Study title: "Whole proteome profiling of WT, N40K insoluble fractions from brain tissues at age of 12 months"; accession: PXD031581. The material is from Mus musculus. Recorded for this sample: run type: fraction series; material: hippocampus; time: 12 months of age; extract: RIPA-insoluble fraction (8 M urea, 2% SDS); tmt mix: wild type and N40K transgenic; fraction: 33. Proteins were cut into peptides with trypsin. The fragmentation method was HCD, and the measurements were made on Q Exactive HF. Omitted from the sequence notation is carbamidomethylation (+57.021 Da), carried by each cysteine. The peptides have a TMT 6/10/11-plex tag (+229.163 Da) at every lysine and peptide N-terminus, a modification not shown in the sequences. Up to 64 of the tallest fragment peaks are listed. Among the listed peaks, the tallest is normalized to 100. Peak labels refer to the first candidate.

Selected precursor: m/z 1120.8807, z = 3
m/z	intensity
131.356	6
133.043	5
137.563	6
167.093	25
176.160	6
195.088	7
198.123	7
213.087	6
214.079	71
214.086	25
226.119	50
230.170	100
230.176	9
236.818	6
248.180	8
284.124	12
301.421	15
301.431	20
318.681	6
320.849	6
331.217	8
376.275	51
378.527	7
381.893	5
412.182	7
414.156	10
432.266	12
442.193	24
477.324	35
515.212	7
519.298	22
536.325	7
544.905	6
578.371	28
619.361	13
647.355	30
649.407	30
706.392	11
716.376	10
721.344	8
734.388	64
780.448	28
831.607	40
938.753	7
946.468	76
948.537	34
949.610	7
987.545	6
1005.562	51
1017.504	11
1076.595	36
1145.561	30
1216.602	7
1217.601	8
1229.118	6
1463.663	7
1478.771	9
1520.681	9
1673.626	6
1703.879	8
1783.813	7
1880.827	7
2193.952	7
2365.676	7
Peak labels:
376.275  y1 +K
477.324  y2 +T
578.371  y3 +T
649.407  y4 +A
780.448  y5 +M
948.537  y7 +PA
1005.562  y8 +G
1076.595  y9 +A
1478.771  y13
1703.879  y15 +PQ
331.217  b1 +T
432.266  b2 +T
519.298  b3 +S
647.355  b4 +Q
734.388  b5 +S
946.468  b7 +PD
1017.504  b8 +A
1145.561  b9 +Q
1216.602  b10 +A
1463.663  b12 +SC
1520.681  b13 +G
987.545  y8-H2O
716.376  b5-H2O
619.361  a4
706.392  a5
167.093  int GH-CO
195.088  int GH
198.123  int PQ-CO
213.087  int PD
226.119  int PQ
284.124  int PDA
412.182  int PDAQ
442.193  int PQTD
133.043  immonium C(cam)
230.170  whole tag
1217.601  b10 isotope
First choice: TTSQSPDAQASCGHPQTDSVAGPAMATTK [confident]
Share of listed intensity explained: 73% | Source protein: Diacylglycerol kinase eta (Dgkh, D3YXJ0) | Protein positions: 673-701 | Species: Mus musculus